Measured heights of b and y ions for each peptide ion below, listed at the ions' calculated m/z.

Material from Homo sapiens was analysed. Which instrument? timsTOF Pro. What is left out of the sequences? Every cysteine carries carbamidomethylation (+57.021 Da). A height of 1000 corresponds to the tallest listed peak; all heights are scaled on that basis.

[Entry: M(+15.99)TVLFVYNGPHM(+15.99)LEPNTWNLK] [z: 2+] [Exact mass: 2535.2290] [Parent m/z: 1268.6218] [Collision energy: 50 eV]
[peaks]
	348.16; 708 [b3]
	374.24; 1000 [y3]
	560.32; 639 [y4]
	608.31; 792 [b5]
	661.37; 917 [y5]
	707.38; 611 [b6]
	872.46; 403 [y7]
	1001.51; 375 [y8]
	1261.62; 389 [y10]

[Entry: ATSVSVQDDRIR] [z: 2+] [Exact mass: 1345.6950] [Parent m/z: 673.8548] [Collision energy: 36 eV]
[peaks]
	260.12; 87 [b3]
	288.20; 121 [y2]
	359.19; 46 [b4]
	444.30; 176 [y3]
	446.22; 94 [b5]
	559.33; 157 [y4]
	673.35; 110 [b7]
	674.36; 1000 [y5]
	802.42; 114 [y6]
	901.48; 91 [y7]
	988.52; 68 [y8]
	1059.51; 85 [b10]
	1172.59; 18 [b11]

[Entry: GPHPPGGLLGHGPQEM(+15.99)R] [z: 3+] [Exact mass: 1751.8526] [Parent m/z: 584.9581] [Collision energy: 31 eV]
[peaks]
	272.14; 614 [b6(2+)]
	292.14; 174 [b3]
	322.15; 356 [y2]
	338.66; 583 [y5(2+)]
	367.17; 803 [y6(2+)]
	389.19; 174 [b4]
	435.70; 765 [y7(2+)]
	442.24; 629 [b10(2+)]
	451.20; 417 [y3]
	510.77; 288 [b11(2+)]
	520.75; 530 [y9(2+)]
	539.28; 879 [b12(2+)]
	543.27; 583 [b6]
	577.29; 288 [y10(2+)]
	579.26; 182 [y4]
	587.81; 992 [b13(2+)]
	634.31; 288 [y12(2+)]
	651.84; 621 [b14(2+)]
	676.31; 83 [y5]
	682.84; 606 [y13(2+)]
	713.37; 727 [b8]
	716.36; 409 [b15(2+)]
	731.37; 788 [y14(2+)]
	733.33; 1000 [y6]
	799.90; 705 [y15(2+)]
	870.39; 76 [y7]
	883.48; 568 [b10]
	927.41; 189 [y8]
	1040.49; 447 [y9]
	1077.56; 318 [b12]

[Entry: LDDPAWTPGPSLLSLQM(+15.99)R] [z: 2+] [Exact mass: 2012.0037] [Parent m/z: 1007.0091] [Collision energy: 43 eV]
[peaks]
	322.15; 221 [y2]
	344.15; 554 [b3]
	441.20; 157 [b4]
	450.21; 123 [y3]
	512.24; 270 [b5]
	563.30; 162 [y4]
	650.33; 270 [y5]
	698.31; 613 [b6]
	763.41; 235 [y6]
	799.36; 1000 [b7]
	896.41; 304 [b8]
	953.44; 211 [b9]
	963.53; 240 [y8]
	1050.49; 142 [b10]
	1060.58; 132 [y9]
	1117.60; 142 [y10]
	1137.52; 54 [b11]
	1214.66; 784 [y11]
	1315.70; 250 [y12]
	1363.69; 181 [b13]
	1501.78; 127 [y13]

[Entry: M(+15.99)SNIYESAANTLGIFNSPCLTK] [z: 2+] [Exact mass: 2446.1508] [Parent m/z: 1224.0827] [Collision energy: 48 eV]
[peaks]
	462.20; 604 [b4]
	618.33; 860 [y5]
	625.27; 233 [b5]
	705.36; 1000 [y6]
	754.31; 604 [b6]
	912.38; 488 [b8]
	1079.56; 233 [y9]

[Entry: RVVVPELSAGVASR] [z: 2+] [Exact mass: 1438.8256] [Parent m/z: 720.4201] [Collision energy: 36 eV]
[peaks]
	454.31; 1000 [b4]
	489.28; 626 [y5]
	560.32; 363 [y6]
	647.35; 571 [y7]
	680.41; 539 [b6]
	760.43; 286 [y8]
	793.49; 681 [b7]
	880.53; 626 [b8]
	889.47; 648 [y9]
	951.56; 253 [b9]
	986.53; 275 [y10]
	1008.58; 472 [b10]
	1107.65; 472 [b11]
	1178.69; 604 [b12]
	1265.72; 341 [b13]
	1283.73; 121 [y13]

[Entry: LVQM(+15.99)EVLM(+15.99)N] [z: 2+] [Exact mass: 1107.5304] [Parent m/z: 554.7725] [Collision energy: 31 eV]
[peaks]
	280.10; 657 [y2]
	341.22; 111 [b3]
	393.18; 111 [y3]
	488.25; 929 [b4]
	492.25; 323 [y4]
	617.30; 1000 [b5]
	716.36; 879 [b6]
	829.45; 505 [b7]
	995.45; 101 [y8]

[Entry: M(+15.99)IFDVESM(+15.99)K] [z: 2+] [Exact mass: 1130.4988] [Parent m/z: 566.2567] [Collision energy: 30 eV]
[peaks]
	261.13; 263 [b2]
	294.15; 127 [y2]
	381.18; 275 [y3]
	408.20; 364 [b3]
	510.22; 355 [y4]
	523.22; 30 [b4]
	609.29; 118 [y5]
	622.29; 124 [b5]
	724.32; 337 [y6]
	751.33; 118 [b6]
	871.39; 1000 [y7]
	984.47; 38 [y8]